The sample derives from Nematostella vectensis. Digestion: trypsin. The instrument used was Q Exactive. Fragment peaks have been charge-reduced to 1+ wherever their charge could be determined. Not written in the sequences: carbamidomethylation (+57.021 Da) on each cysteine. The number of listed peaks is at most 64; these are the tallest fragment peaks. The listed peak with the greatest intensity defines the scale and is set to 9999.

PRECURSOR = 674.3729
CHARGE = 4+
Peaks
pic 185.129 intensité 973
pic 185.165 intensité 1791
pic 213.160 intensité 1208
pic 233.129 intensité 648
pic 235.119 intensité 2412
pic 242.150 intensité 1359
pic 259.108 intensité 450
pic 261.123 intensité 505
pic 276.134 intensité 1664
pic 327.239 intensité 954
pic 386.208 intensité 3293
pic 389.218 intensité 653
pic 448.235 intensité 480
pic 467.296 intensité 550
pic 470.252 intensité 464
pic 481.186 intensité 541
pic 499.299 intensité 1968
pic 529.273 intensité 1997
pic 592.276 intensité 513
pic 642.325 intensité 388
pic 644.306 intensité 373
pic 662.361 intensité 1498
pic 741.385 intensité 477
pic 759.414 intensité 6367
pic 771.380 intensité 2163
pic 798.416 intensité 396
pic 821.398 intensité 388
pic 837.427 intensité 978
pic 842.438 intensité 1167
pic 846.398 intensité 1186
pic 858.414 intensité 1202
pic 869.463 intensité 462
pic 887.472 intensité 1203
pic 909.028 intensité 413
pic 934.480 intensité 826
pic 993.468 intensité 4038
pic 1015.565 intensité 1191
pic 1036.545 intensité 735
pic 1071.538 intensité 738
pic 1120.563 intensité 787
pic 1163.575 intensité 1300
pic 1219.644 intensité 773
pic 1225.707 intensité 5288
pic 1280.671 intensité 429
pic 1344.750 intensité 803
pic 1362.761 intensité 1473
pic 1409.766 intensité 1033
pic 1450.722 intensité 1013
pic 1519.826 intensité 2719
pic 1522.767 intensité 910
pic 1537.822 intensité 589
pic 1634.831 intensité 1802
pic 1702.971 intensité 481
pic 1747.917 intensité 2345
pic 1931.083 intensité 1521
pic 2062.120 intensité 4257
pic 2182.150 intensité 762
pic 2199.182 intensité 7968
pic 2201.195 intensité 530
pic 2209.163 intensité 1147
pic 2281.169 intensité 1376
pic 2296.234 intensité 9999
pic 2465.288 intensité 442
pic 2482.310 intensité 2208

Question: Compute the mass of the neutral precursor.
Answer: 2693.462 Da, where the mass equals 4 times (m/z − 1.00728).

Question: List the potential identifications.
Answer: {"VLWPHMDIQVLHPLKQPYLPNR": "confident"}

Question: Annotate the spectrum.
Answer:
ion	m/z
y4+	499.299
y5+	662.361
y6+	759.414
y7+	887.472
y8+	1015.565
y10+	1225.707
y11+	1362.761
y14+	1702.971
y16+	1931.083
y17+	2062.120
y18+	2199.182
y19+	2296.234
y20+	2482.310
b2+	213.160
b9+	1120.563
y18-NH3+	2182.150
y20-NH3+	2465.288
a2+	185.165
int PY-CO	233.129
int PH	235.119
int IQ	242.150
int PY	261.123
int PLKQ	467.296
int PHMD	481.186

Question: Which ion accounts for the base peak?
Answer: m/z 2296.234 is y19+: the last 19 residues (PHMDIQVLHPLKQPYLPNR), charge 1+.

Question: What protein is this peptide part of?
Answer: EGF-like domain-containing protein (NEMVEDRAFT_v1g60176, A7RXU8), residues 652 to 673.